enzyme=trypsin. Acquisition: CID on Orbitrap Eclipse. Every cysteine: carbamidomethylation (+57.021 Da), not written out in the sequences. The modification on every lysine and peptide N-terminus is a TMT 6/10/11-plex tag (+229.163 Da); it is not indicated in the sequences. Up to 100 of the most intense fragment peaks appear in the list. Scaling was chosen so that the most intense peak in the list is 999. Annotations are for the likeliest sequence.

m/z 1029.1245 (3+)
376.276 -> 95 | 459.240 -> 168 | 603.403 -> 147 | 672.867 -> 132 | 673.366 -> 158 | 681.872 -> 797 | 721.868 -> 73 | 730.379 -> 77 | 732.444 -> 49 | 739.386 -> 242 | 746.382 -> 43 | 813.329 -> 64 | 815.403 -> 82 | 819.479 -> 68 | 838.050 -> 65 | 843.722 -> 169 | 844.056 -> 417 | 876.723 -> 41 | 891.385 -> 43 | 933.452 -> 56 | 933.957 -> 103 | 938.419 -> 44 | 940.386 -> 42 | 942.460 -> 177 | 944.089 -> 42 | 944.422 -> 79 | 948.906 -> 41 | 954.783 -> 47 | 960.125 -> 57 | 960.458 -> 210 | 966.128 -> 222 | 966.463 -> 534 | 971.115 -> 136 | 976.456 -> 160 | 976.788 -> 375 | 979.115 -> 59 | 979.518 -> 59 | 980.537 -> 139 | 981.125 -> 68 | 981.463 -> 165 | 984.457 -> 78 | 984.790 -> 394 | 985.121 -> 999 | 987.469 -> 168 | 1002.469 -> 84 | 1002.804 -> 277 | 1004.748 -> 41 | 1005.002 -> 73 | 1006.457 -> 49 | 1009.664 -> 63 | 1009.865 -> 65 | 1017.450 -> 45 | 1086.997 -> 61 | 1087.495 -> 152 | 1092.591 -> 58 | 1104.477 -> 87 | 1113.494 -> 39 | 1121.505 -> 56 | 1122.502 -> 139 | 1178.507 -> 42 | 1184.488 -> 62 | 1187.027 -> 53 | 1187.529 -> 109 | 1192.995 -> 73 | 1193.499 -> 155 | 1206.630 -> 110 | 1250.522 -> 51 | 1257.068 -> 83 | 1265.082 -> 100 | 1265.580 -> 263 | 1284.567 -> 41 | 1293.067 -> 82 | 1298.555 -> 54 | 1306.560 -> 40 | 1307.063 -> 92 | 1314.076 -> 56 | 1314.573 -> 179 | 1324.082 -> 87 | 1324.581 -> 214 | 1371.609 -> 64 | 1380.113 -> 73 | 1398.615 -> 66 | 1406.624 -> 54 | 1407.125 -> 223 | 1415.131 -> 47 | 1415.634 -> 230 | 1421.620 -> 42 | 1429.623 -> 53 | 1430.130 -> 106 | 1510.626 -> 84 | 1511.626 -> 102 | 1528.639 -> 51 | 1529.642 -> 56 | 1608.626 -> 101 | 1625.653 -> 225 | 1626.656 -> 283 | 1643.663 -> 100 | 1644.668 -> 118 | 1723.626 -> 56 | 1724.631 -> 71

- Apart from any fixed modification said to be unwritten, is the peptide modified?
  Yes. To be listed: phosphorylation on S5.

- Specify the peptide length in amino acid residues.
  It contains 20 residues.

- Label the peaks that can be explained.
  376.276: y(1) | 459.240: b(2) | 603.403: y(3) | 672.867: y(9)-H2O²⁺ | 673.366: y(9)-NH3²⁺ | 681.872: y(9)²⁺ | 730.379: y(10)-H2O²⁺ | 732.444: y(4) | 739.386: y(10)²⁺ | 746.382: b(4) | 813.329: b(11)-H3PO4²⁺ | 815.403: b(5)-H3PO4 | 819.479: y(5) | 891.385: b(12)-H3PO4²⁺ | 933.452: y(13)-H2O²⁺ | 933.957: y(13)-H2O²⁺ M+1 | 942.460: y(13)²⁺ | 979.518: y(6) | 1086.997: y(15)²⁺ | 1087.495: y(15)²⁺ M+1 | 1092.591: y(7) | 1104.477: b(7)-H3PO4 | 1121.505: y(16)-H3PO4²⁺ | 1187.027: y(17)-H3PO4²⁺ | 1187.529: y(17)-H3PO4²⁺ M+1 | 1192.995: b(17)-H3PO4²⁺ | 1193.499: b(17)-H3PO4²⁺ M+1 | 1206.630: y(8) | 1265.082: y(18)-H3PO4²⁺ | 1265.580: y(18)-H3PO4²⁺ M+1 | 1306.560: b(19)-H3PO4²⁺ | 1307.063: b(19)-H3PO4²⁺ M+1 | 1314.076: y(18)²⁺ | 1510.626: b(10)-H3PO4 | 1511.626: b(10)-H3PO4 M+1 | 1625.653: b(11)-H3PO4 | 1626.656: b(11)-H3PO4 M+1 | 1723.626: b(11) | 1724.631: b(11) M+1

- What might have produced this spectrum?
    NDRMS(ph)CEYNEDRNICSENLK (near certain)

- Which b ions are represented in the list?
  b2, b4 and b11.

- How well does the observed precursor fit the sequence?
  A theoretical m/z of 1029.1241 puts the error at +0.3 ppm.

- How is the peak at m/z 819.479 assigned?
  The ion y(5) gives the peak at m/z 819.479; it corresponds to the last 5 residues (SENLK), charge 1+.

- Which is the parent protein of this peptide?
  Protein transport protein SEC16, putative (PF3D7_1119900, Q8IIG8), residues 432 to 451.